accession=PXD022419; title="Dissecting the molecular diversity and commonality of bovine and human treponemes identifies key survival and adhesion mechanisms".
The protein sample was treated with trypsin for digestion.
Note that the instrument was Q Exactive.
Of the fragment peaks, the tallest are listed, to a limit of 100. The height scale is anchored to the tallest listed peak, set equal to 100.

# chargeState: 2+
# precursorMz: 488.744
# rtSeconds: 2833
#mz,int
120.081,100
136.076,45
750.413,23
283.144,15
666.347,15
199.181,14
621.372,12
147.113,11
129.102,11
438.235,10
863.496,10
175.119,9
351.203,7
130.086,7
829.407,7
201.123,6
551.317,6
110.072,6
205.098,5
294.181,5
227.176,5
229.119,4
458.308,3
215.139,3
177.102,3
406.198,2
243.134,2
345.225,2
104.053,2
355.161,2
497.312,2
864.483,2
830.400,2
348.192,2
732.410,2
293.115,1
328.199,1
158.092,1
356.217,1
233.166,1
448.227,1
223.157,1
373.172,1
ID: FYDLSGFK, probability 99%
Modified residues: none
Matched intensity: 69%
Backbone bonds with an ion: 7 of 7
Protein: Trk system potassium uptake protein TrkA (trkA, S6A7X0)
Order not shown by the fragments: none
Peaks accounted for:
imm(F) 120.081
imm(Y) 136.076
a(2) 283.144
y(6) 666.347
y(1) 147.113
y(1)-H2O 129.102
y(4) 438.235
y(3) 351.203
y(1)-NH3 130.086
y(7) 829.407
internal-LS 201.123
y(5) 551.317
internal-GF 205.098
y(2) 294.181
internal-DL 229.119
internal-GF-CO 177.102
internal-DLSG 373.172
Probably co-isolated: IIEYLAVR (2+), giving y(1) 175.119, b(2) 227.176, y(3) 345.225, b(3) 356.217, y(4) 458.308, y(5) 621.372, y(6) 750.413, y(7) 863.496